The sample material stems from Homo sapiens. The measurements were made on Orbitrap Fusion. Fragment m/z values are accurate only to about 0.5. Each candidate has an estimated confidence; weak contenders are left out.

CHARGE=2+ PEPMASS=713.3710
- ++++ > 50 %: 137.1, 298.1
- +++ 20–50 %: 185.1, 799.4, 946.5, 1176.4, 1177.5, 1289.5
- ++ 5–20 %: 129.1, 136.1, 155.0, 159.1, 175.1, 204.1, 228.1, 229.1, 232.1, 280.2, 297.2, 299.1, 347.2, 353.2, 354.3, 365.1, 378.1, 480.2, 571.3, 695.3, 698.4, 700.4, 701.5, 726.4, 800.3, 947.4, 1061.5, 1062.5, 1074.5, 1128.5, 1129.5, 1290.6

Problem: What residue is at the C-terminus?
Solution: Arginine, R.

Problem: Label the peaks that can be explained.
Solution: 298.1 [y2] | 1176.4 [y10] | 185.1 [y1] | 1177.5 [y10 13C] | 946.5 [y8] | 799.4 [y7] | 1289.5 [y11] | 1061.5 [y9] | 700.4 [y6] | 1290.6 [y11 13C] | 571.3 [y5] | 365.1 [b3] | 480.2 [b4] | 1128.5 [b10] | 947.4 [y8 13C] | 232.1 [b2-H2O] | 1062.5 [y9 13C] | 698.4 [a6] | 701.5 [y6 13C] | 280.2 [y2-H2O] | 347.2 [b3-H2O] | 800.3 [y7 13C] | 726.4 [b6] | 1129.5 [b10 13C]

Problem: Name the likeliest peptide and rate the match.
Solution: K[Label:13C(6)15N(2)]LDDFVETGDIR[Label:13C(6)15N(4)]
Match probability: 0.99
Close rivals: none in contention

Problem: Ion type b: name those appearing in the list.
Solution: b3, b4, b6 and b10.

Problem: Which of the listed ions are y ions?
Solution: y1, y2, y5, y6, y7, y8, y9, y10 and y11.

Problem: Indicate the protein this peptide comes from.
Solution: Lysosome membrane protein 2 (SCARB2, Q14108), residues 391 to 402.

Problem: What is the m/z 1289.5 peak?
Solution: Assignment for m/z 1289.5: y11, i.e. the last 11 residues (LDDFVETGDIR), charge 1+.